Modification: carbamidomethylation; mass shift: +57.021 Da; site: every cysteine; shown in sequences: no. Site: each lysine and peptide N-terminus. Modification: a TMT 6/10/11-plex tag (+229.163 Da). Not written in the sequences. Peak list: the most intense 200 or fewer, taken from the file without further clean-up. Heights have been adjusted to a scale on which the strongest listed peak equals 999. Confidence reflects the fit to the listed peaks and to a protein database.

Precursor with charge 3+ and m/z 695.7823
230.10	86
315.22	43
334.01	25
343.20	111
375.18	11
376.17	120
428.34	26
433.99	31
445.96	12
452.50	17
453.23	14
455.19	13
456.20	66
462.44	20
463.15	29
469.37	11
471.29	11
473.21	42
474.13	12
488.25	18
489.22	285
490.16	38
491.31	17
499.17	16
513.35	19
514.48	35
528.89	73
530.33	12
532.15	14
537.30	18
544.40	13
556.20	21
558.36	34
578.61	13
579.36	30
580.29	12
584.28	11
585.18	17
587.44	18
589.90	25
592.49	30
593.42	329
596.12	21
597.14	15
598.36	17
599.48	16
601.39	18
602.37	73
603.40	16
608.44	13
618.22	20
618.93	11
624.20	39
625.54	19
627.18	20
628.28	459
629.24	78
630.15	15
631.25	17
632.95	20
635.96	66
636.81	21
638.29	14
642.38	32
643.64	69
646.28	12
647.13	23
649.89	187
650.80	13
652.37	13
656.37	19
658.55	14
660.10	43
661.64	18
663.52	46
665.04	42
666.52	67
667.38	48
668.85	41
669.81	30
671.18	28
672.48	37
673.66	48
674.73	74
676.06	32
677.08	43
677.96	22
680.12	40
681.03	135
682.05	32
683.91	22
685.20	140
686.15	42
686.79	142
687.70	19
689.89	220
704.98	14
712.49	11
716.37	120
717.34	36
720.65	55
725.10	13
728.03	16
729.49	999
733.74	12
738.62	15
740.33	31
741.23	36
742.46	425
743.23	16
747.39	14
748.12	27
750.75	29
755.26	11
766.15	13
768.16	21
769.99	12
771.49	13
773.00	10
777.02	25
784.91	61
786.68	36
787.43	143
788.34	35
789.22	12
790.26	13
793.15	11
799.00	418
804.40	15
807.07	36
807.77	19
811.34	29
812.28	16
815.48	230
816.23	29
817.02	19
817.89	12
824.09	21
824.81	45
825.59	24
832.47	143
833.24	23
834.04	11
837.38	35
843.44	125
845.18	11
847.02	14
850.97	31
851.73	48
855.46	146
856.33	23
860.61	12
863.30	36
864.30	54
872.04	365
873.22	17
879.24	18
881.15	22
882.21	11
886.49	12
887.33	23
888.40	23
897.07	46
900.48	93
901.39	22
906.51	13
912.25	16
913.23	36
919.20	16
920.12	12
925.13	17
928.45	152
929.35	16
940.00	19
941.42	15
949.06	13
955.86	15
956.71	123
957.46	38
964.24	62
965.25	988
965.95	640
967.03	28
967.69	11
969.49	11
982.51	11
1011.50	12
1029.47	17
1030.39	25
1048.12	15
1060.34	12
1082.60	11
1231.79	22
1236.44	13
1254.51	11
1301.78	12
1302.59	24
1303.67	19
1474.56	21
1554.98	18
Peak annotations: y1 376.17, y2 489.22, y3 602.37, y4 716.37, y5 787.43, y6 900.48, y9(2+) 729.49, y11(2+) 815.48, y12(2+) 872.04, b1 343.20, b2 456.20, b4 628.28, b6(2+) 528.89, b7(2+) 593.42, b8(2+) 649.89, b10(2+) 742.46, b11(2+) 799.00, b12(2+) 855.46, a1 315.22, a2 428.34, b9(2+) or y8-18(2+) 685.20, precursor-18(3+) 689.89, y2+i 490.16, y3+i 603.40, b4+i 629.24, y4+i 717.34, y5+i 788.34, y6+i 901.39
Peptide: LLGDAKELANILK
Conf.: 99%
Error: +3.5 ppm
Bonds covered: 10 of 12
Residues whose order the peaks leave open: G3-D4, A5-K6

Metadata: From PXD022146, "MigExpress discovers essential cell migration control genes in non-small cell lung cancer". Species sampled: Homo sapiens. Sample conditions: material: cultured cells (cell lysate); medium: RPMI with 10% FBS. The digest was prepared with trypsin. The peptide ions were fragmented by CID; the mass spectrometer was Orbitrap Fusion Lumos. Expect fragment mass errors of up to 0.5 m/z.